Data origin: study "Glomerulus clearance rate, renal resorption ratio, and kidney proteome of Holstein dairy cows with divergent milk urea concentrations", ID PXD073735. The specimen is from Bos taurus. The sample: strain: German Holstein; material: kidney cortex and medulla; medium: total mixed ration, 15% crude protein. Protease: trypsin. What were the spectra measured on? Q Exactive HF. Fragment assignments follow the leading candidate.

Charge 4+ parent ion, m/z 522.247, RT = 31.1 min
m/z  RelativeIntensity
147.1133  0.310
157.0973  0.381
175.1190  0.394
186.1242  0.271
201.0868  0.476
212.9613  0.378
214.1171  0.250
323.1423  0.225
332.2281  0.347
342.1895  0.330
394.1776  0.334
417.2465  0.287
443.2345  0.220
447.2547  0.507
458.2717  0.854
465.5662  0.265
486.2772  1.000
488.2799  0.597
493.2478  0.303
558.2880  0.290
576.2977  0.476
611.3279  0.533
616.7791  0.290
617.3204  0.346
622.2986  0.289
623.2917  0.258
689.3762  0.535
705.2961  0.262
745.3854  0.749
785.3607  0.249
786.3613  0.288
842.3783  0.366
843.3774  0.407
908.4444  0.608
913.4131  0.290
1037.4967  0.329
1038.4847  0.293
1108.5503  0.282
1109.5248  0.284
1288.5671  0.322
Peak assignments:
ion	m/z
y1	147.1133
y3	332.2281
y4	447.2547
y5	576.2977
y6	689.3762
b3	342.1895
b4	443.2345
y5-18	558.2880
b11-18(2+)	616.7791
Interpretation: RGQTC(+47.98)VVHYTGM(+15.99)LEDGKK (prob. 0.35)